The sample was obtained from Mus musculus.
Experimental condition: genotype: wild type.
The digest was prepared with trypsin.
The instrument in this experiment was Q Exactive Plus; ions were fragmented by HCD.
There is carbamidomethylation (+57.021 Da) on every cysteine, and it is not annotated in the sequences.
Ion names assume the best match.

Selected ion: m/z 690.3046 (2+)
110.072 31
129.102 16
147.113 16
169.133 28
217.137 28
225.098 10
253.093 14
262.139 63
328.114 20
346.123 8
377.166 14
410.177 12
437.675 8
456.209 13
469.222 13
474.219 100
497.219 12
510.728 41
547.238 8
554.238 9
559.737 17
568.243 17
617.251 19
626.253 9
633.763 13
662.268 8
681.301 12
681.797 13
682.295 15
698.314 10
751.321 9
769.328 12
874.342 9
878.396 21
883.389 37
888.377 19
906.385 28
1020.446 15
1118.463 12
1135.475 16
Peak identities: 110.072 (immonium H) | 129.102 (y1-H2O) | 147.113 (y1) | 217.137 (a2) | 225.098 (int SH) | 253.093 (int DH) | 262.139 (y2) | 328.114 (int PDD) | 377.166 (y3) | 410.177 (int HGQS) | 456.209 (y4-H2O) | 469.222 (a4) | 474.219 (y4) | 497.219 (b4) | 510.728 (y9++) | 554.238 (b5) | 559.737 (b10++) | 568.243 (y10++) | 617.251 (b11++) | 633.763 (y11++) | 681.301 (precursor-H2O++) | 681.797 (precursor-NH3++) | 682.295 (b6) | 698.314 (y6) | 751.321 (b7-H2O) | 769.328 (b7) | 878.396 (a8) | 883.389 (y8) | 888.377 (b8-H2O) | 906.385 (b8) | 1020.446 (y9) | 1118.463 (b10) | 1135.475 (y10)
Proposed peptides: {"LMDHGQSHPDDK": 0.99}
Calculated monoisotopic mass: 1378.5936 Da | Precursor mass error: +0.8 ppm | Intensity explained: 90% | Cleavages seen: 11 of 11 | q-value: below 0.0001 | Taxon: Mus musculus | Observed mass: 1378.595 Da | Residues the ladder does not order: none